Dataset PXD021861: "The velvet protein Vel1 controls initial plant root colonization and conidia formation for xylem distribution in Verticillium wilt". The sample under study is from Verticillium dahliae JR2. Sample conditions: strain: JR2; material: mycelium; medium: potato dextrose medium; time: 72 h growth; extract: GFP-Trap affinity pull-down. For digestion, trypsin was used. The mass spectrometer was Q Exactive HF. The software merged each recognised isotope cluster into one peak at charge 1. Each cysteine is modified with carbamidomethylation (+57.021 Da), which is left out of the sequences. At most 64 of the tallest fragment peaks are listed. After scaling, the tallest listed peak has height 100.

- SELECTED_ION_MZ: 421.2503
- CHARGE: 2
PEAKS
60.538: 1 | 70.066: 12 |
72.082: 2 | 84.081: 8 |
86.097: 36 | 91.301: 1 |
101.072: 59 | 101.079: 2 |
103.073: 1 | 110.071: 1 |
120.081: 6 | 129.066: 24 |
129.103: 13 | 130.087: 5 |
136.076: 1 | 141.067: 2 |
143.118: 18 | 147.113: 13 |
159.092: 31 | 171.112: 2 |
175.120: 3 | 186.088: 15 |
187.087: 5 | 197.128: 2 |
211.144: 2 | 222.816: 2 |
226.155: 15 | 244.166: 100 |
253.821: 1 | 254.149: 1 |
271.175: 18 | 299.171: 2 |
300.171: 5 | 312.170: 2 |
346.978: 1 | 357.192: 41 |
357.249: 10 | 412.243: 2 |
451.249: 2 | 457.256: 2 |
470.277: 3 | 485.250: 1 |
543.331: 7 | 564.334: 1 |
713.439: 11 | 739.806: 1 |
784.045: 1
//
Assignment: GAGLWIPK
Confidence: 0.99
Elemental formula: C41H64N10O9
Theoretical neutral mass: 840.4858 Da
Explained intensity: 92%
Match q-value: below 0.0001
Neutral mass: 840.486 Da
Fragment assignments:
| m/z | ion |
|---|---|
| 70.066 | imm(P) |
| 84.081 | imm(K-NH3) |
| 86.097 | imm(L/I) |
| 101.072 | a2+ |
| 129.066 | b2+ |
| 129.103 | y1-H2O+ |
| 130.087 | y1-NH3+ |
| 143.118 | internal-GL-CO |
| 147.113 | y1+ |
| 159.092 | imm(W) |
| 171.112 | internal-GL |
| 186.088 | b3+ |
| 211.144 | internal-IP |
| 226.155 | y2-H2O+ |
| 244.166 | y2+ |
| 271.175 | a4+ |
| 299.171 | b4+ |
| 300.171 | internal-LW |
| 357.192 | internal-GLW |
| 357.249 | y3+ |
| 412.243 | p-H2O++ |
| 457.256 | a5+ |
| 470.277 | internal-GLWI |
| 485.250 | b5+ |
| 543.331 | y4+ |
| 713.439 | y6+ |